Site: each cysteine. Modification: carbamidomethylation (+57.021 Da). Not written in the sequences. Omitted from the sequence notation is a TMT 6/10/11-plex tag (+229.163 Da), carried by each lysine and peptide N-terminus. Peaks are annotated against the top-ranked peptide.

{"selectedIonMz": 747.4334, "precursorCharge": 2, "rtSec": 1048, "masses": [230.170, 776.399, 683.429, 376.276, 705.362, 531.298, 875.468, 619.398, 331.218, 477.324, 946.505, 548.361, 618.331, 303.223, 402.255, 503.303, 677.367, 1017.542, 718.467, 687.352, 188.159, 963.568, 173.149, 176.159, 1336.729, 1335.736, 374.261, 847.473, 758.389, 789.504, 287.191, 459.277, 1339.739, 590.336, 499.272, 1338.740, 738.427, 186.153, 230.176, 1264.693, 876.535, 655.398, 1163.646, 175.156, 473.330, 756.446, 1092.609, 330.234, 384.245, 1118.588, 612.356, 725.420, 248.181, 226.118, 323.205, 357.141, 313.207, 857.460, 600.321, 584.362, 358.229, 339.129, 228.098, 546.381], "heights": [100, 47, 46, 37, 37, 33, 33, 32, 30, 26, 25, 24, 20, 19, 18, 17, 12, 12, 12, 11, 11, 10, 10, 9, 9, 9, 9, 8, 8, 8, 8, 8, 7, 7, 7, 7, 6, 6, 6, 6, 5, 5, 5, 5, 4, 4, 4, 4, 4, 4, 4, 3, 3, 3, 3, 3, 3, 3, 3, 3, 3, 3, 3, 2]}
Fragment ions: 230.17 cleaved tag, 303.22 a1, 331.22 b1, 374.26 a2, 376.28 y1, 384.25 b2-H2O, 402.26 b2, 477.32 y2, 503.30 a3, 531.30 b3, 548.36 y3, 590.34 a4, 600.32 b4-H2O, 618.33 b4, 619.40 y4, 677.37 a5, 687.35 b5-H2O, 705.36 b5, 718.47 y5, 738.43 precursor-H2O²⁺, 758.39 b6-H2O, 776.40 b6, 789.50 y6, 847.47 a7, 857.46 b7-H2O, 875.47 b7, 876.54 y7, 946.51 b8, 963.57 y8, 1017.54 b9, 1092.61 y9, 1118.59 b10, 1163.65 y10
Top candidate: TAESSAVAATK [0.99]
PTMs: only the fixed ones | Error: +1.3 ppm | Matched intensity: 75% | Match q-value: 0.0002

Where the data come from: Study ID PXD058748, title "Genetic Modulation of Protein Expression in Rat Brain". Biological source: Rattus norvegicus. Conditions of this sample: material: whole brain. Enzyme: trypsin. Run on Orbitrap Fusion, fragmented with HCD.